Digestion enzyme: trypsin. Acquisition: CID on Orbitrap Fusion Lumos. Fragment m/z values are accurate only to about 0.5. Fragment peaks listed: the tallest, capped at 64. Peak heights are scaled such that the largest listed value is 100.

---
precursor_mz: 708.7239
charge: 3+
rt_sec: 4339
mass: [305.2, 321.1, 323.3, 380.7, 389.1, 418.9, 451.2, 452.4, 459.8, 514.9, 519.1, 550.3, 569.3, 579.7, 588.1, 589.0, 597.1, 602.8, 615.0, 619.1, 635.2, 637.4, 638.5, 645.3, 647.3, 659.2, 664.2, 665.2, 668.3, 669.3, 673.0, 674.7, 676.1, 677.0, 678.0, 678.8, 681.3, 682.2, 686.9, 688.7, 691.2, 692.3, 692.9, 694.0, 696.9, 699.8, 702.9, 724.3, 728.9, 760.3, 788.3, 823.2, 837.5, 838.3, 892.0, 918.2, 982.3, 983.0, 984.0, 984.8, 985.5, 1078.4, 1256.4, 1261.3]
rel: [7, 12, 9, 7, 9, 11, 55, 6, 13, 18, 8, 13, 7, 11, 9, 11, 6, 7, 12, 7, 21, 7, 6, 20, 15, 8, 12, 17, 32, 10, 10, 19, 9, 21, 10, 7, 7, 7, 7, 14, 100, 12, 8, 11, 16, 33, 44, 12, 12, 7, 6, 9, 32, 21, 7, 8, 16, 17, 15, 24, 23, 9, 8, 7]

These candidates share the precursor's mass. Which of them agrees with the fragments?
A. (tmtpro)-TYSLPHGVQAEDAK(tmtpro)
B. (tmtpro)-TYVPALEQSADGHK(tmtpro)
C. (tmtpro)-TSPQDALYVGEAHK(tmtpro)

B fits best.

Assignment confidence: almost certain
Fragment annotation:
y(3)++	323.3
y(4)++	380.7
y(1)	451.2
y(6)++	459.8
y(7)-H2O++	514.9
b(2)	569.3
y(2) or y(8)++	588.1
y(3)	645.3
b(9)++	647.3
b(3)	668.3
b(3) isotope	669.3
precursor-H2O+++	702.9
y(11)++	728.9
y(4)	760.3
b(13)++	837.5
y(6)	918.2
b(7)	1078.4